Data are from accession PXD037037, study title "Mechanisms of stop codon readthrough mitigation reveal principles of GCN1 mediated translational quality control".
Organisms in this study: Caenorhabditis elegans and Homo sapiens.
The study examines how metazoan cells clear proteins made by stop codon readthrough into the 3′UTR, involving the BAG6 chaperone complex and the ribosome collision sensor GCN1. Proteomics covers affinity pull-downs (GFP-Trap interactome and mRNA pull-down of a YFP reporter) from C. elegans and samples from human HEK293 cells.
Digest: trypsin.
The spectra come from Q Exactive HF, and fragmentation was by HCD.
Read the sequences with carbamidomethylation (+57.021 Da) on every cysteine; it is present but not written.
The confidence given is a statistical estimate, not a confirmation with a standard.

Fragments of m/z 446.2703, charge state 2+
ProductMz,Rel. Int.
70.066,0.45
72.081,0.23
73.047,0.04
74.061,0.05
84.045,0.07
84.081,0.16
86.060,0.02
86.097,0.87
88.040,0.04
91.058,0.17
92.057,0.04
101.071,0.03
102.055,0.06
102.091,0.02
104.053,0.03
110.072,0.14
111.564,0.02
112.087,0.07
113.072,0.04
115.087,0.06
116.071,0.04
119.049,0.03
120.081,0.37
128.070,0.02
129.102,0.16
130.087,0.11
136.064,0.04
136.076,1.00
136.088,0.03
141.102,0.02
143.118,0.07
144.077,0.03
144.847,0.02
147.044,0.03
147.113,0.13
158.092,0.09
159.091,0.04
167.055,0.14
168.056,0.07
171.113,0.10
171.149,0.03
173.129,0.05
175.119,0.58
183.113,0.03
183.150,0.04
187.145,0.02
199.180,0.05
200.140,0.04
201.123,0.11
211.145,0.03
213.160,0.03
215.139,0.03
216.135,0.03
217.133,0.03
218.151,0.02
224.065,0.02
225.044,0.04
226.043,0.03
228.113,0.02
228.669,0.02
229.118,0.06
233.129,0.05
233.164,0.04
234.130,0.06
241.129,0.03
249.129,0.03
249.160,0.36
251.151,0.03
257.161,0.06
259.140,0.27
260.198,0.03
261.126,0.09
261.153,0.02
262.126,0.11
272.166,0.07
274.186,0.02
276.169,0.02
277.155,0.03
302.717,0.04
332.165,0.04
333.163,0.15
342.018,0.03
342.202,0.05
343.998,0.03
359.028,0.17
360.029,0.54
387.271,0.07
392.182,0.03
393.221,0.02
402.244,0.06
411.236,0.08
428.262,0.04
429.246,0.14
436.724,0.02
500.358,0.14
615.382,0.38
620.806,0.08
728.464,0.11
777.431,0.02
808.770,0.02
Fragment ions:
immonium V	72.08
immonium L/I	86.10
immonium D	88.04
immonium R-NH3	112.09
immonium Y	136.08
y1-NH3	158.09
y1	175.12
int LD-CO	201.12
int LV	213.16
int LD	229.12
a2	249.16
y2-NH3	257.16
b2-H2O	259.14
y2	274.19
b2	277.16
int LDI	342.20
y3	387.27
b3	392.18
y4	500.36
y5	615.38
y6	728.46
Possible peptides:
* YLDILVR	99%
Molecular formula: C42H70N10O11; Theoretical neutral mass: 890.5226 Da; Explained intensity: 46%; Cleavages seen: 6 of 6; Source protein: Gamma-tubulin interacting protein 2 (gip-2, G5EF84); Residues: 294-300; Taxon: Caenorhabditis elegans